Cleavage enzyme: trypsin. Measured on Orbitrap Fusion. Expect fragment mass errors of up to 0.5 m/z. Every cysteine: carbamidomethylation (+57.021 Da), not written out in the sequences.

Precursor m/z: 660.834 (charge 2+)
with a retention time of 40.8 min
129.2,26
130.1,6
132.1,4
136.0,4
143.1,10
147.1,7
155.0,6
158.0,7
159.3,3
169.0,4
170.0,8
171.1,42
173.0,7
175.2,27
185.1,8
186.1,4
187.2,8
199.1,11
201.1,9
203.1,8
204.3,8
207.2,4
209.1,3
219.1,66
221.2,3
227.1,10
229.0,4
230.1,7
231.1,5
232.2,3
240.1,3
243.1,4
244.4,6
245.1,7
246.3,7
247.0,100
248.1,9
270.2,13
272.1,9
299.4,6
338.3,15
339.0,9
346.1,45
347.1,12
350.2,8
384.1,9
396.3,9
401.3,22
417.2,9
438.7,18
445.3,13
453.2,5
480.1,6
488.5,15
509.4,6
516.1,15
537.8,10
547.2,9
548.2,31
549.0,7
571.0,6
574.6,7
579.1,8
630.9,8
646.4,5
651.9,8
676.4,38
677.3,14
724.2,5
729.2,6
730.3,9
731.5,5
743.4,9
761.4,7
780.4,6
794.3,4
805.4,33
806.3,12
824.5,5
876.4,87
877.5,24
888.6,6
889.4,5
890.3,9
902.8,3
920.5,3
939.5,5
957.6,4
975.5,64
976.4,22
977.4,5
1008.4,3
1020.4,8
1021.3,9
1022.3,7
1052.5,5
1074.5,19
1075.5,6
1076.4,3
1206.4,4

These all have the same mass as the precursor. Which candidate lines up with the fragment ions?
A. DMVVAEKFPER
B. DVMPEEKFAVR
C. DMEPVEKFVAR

Candidate A.

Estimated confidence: 99%
Fragment matches: 158.0: y(1)-NH3 | 175.2: y(1) | 219.1: a(2) | 229.0: b(2)-H2O | 247.0: b(2) | 346.1: b(3) | 384.1: y(3)-NH3 | 401.3: y(3) | 417.2: a(4) | 438.7: y(7)²⁺ | 445.3: b(4) | 488.5: y(8)²⁺ | 516.1: b(5) | 537.8: y(9)²⁺ | 548.2: y(4) | 549.0: y(4) 13C | 651.9: p-H2O²⁺ | 676.4: y(5) | 677.3: y(5) 13C | 805.4: y(6) | 806.3: y(6) 13C | 876.4: y(7) | 877.5: y(7) 13C | 920.5: b(8) | 957.6: y(8)-H2O | 975.5: y(8) | 976.4: y(8) 13C | 1074.5: y(9) | 1075.5: y(9) 13C